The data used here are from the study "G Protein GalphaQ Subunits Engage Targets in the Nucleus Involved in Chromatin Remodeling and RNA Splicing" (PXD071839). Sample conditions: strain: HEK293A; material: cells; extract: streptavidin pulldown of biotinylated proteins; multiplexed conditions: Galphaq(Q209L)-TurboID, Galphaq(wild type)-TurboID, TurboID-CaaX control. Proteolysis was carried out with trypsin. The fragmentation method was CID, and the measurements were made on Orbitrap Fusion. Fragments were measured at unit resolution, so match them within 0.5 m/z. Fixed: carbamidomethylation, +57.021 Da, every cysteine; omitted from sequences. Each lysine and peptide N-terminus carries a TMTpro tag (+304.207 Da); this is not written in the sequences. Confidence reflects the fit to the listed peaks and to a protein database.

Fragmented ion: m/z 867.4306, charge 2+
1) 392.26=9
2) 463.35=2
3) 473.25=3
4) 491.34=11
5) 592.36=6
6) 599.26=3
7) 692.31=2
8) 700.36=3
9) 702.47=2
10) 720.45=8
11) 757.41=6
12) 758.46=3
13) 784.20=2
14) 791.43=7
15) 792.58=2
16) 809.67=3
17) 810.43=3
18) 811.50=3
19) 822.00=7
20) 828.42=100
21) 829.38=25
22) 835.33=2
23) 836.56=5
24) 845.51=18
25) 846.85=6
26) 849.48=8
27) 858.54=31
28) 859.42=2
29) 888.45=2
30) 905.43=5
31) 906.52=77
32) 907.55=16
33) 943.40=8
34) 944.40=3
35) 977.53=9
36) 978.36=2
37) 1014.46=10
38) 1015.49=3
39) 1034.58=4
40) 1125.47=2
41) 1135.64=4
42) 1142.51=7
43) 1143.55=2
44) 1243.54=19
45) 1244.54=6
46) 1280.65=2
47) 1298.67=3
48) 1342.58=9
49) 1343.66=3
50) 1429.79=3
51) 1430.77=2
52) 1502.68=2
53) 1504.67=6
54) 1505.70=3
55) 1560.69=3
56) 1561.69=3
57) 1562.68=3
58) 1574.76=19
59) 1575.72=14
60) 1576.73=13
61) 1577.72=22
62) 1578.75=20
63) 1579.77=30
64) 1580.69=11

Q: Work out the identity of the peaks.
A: 599.26 y4; 700.36 y5; 757.41 y6; 828.42 y7; 943.40 y8; 1014.46 y9; 1142.51 y10; 1243.54 y11; 1342.58 y12; 392.26 b1; 491.34 b2; 592.36 b3; 720.45 b4; 791.43 b5; 906.52 b6; 977.53 b7; 1034.58 b8; 1135.64 b9; 1298.67 b10; 1125.47 y10-NH3; 473.25 b2-H2O; 702.47 b4-H2O; 888.45 b6-H2O; 1280.65 b10-H2O; 463.35 a2; 858.54 parent-H2O++; 758.46 y6 iso1; 792.58 b5 iso1; 829.38 y7 iso1; 907.55 b6 iso1; 944.40 y8 iso1; 978.36 b7 iso1; 1015.49 y9 iso1; 1143.55 y10 iso1; 1244.54 y11 iso1; 1343.66 y12 iso1

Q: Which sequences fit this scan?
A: SVTQADAGTYTCR, probability 99%

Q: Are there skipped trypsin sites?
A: None present.

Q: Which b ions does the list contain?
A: b1, b2, b3, b4, b5, b6, b7, b8, b9 and b10.

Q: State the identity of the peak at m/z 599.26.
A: Identity of m/z 599.26: y4 - the last 4 residues (YTCR), charge 1+.